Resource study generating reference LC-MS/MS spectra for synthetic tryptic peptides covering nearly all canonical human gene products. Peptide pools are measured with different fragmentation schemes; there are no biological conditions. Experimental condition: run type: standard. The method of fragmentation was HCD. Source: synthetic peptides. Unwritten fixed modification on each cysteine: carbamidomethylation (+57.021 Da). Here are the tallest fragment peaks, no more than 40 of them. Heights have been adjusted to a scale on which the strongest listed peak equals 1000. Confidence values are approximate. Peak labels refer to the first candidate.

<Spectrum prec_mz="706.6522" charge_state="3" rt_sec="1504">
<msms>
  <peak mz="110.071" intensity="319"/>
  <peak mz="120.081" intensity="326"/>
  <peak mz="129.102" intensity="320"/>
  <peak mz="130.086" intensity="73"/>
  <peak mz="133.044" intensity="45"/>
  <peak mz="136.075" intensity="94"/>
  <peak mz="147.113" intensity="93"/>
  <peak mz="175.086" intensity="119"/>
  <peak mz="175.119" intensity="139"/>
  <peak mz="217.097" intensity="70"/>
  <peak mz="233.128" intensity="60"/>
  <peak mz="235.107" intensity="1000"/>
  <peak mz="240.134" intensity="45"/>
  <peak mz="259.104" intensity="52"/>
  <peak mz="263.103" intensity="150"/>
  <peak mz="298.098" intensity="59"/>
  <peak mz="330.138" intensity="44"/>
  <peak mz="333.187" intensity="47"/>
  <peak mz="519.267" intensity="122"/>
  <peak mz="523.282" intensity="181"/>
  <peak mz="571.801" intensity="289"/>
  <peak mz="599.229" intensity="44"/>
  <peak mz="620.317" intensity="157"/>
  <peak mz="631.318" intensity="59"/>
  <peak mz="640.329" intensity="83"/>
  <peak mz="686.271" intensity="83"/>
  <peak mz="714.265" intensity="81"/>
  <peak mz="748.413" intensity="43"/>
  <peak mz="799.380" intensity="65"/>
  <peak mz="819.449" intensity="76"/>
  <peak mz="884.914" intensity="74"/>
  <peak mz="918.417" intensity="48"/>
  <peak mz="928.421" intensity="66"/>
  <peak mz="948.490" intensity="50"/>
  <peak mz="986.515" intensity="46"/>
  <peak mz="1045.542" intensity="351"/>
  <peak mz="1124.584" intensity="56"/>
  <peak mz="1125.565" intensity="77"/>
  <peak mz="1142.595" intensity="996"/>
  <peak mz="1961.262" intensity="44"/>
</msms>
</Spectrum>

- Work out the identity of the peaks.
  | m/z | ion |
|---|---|
| 175.12 | y1 +R |
| 333.19 | y3 +AS |
| 519.27 | y4 +W |
| 620.32 | y5 +T |
| 748.41 | y6 +K |
| 819.45 | y7 +A |
| 948.49 | y8 +E |
| 1045.54 | y9 +P |
| 1142.60 | y10 +P |
| 571.80 | y10(2+) |
| 640.33 | y11(2+) +H |
| 799.38 | y14(2+) +ASC |
| 884.91 | y16(2+) +GN |
| 928.42 | y17(2+) +S |
| 263.10 | b2 +DF |
| 1124.58 | y10-H2O |
| 1125.57 | y10-NH3 |
| 235.11 | a2 |
| 259.10 | internal SGN |
| 298.10 | internal CH |
| 330.14 | internal SGNA |
| 110.07 | imm H |
| 120.08 | imm F |
| 133.04 | imm C(cam) |

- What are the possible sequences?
  DFSGNASCHPPEAKTWASR (0.99)

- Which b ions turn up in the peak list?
  b2.